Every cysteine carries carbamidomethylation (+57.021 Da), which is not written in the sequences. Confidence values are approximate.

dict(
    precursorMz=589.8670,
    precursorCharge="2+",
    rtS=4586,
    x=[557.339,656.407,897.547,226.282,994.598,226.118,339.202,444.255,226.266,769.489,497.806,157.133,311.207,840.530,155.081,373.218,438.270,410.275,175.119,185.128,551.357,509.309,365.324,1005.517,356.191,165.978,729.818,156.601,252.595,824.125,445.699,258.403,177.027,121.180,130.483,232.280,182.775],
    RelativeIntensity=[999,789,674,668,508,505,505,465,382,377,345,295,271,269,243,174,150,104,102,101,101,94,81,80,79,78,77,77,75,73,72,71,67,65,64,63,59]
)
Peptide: ALPGALVLAPTR - 99%
Theoretical neutral mass: 1177.7183 Da; Mass error: +1.0 ppm; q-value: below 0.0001; From protein: RNA helicase (CHLRE_10g427700v5, A0A2K3D9L7); Location: 239-250; Protein's organism: Chlamydomonas reinhardtii
Marked peaks:
557.339 y5
656.407 y6
897.547 y9
994.598 y10
226.118 int PGA
339.202 b4
444.255 y4
769.489 y7
497.806 y10^2+
157.133 a2
311.207 a4
840.530 y8
155.081 int PG
373.218 y3
438.270 int PGALV
175.119 y1
185.128 b2
551.357 int PGALVL
356.191 y3-NH3

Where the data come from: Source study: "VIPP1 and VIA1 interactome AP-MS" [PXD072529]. Species listed for the study: Synechocystis sp. PCC 6803 and Chlamydomonas reinhardtii. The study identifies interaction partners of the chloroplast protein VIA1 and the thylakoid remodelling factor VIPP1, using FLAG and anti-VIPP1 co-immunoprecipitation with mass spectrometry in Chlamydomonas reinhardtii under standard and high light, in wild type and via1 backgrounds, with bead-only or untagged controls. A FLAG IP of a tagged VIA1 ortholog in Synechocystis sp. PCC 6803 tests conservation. Digestion protease: trypsin. Fragmentation: HCD.